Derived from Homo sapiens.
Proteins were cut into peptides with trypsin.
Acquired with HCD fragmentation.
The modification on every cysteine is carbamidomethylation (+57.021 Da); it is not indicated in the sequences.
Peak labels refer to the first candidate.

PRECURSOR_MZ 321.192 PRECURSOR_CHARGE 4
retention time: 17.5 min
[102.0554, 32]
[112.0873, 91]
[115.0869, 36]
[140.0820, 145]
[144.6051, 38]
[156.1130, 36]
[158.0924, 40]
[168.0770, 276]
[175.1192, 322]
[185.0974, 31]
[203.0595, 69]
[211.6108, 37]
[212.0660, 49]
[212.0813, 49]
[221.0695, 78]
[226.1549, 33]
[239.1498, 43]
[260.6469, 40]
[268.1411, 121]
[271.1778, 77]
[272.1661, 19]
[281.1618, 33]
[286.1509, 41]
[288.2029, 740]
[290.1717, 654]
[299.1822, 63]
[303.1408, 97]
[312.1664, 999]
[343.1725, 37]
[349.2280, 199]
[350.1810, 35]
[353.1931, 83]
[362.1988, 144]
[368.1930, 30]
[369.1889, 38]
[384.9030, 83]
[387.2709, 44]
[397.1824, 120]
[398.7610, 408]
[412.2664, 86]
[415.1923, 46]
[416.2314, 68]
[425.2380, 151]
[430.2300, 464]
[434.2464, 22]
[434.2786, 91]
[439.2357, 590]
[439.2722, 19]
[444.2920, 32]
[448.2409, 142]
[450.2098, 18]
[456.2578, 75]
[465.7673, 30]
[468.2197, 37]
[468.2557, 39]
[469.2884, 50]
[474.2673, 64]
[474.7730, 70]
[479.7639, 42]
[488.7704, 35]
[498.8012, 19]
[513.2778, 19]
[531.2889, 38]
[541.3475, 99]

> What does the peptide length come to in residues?
It has 11 residues.

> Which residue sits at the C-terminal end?
The residue is arginine (R).

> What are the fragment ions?
175.1192  y1 +R
288.2029  y2 +L
144.6051  y2++
387.2709  y3 +V
444.2920  y4 +G
541.3475  y5 +P
271.1778  y5++
349.2280  y6++ +R
398.7610  y7++ +V
434.2786  y8++ +A
498.8012  y9++ +E
384.9030  y10+++ +R
286.1509  b2 +ER
415.1923  b3 +E
448.2409  b8++
158.0924  y1-NH3
268.1411  b2-H2O
397.1824  b3-H2O
468.2197  b4-H2O
362.1988  b6-H2O++
439.2357  b8-H2O++
488.7704  b9-H2O++
102.0554  a1
456.2578  REAV internal
112.0873  immonium R-NH3

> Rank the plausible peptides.
EREAVRPGVLR - 99%

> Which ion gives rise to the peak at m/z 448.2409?
mz=448.2409; ion=b8++; description=the first 8 residues (EREAVRPG), charge 2+